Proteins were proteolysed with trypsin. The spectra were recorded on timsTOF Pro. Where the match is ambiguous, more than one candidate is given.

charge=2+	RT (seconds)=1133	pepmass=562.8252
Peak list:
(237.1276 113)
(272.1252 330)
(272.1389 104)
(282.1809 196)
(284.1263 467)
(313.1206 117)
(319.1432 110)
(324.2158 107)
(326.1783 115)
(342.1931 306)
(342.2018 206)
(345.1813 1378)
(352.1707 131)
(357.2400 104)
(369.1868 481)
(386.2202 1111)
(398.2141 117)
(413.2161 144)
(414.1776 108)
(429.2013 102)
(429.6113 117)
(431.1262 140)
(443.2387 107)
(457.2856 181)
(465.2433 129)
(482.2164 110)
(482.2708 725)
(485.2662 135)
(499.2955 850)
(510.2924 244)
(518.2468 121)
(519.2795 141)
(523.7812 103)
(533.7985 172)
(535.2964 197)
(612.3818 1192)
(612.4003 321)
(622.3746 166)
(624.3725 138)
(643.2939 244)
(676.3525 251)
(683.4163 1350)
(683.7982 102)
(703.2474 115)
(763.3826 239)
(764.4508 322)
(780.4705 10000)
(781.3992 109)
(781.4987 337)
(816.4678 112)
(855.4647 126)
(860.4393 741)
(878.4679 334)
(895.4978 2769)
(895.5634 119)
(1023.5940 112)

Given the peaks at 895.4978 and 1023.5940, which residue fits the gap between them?
It works out to 128.0962, which fits lysine (K) (residue mass 128.0950).

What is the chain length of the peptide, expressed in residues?
Peptide length = 10 residues.

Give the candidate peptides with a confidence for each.
TKDPAILPNR (confidence 0.99)

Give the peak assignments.
272.14 (y2-NH3); 282.18 (internal PAI); 345.18 (b3); 369.19 (y3-NH3); 386.22 (y3); 482.27 (y4-NH3); 499.30 (y4); 612.38 (y5); 683.42 (y6); 780.47 (y7); 878.47 (y8-NH3); 895.50 (y8); 1023.59 (y9)

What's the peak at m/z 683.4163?
m/z 683.4163: y6, the last 6 residues (AILPNR), charge 1+.